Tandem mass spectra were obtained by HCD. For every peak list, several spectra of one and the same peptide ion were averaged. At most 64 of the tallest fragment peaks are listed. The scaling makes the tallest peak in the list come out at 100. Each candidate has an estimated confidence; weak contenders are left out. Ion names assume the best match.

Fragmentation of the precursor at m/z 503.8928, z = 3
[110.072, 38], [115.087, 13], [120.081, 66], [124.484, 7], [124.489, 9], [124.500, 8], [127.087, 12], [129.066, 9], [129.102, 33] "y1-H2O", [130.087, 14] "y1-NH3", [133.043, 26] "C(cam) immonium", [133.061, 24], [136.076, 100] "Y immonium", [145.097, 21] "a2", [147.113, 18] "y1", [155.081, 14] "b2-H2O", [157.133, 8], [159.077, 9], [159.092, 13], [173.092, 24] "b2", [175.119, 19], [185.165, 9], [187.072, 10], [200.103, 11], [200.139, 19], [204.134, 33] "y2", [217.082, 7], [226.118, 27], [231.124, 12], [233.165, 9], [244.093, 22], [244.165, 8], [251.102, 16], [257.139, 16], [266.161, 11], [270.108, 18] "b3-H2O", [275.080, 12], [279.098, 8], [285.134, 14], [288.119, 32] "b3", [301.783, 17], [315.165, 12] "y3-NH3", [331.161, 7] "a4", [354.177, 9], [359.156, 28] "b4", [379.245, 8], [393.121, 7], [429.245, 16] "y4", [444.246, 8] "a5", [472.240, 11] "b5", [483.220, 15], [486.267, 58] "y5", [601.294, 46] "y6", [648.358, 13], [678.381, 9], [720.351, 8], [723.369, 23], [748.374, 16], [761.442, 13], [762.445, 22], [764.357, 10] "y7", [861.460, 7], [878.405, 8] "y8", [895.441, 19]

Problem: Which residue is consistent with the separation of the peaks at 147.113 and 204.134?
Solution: Delta = 57.021; match: glycine (G) (residue mass 57.021).

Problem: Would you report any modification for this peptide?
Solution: Yes, it is modified: carbamidomethylation on C6.

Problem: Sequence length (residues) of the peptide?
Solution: The peptide is 14 residues long.

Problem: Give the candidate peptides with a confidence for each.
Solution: ATDALC[+57.0215]NYDGPQGK
Reliability: 99%
Next best: none in contention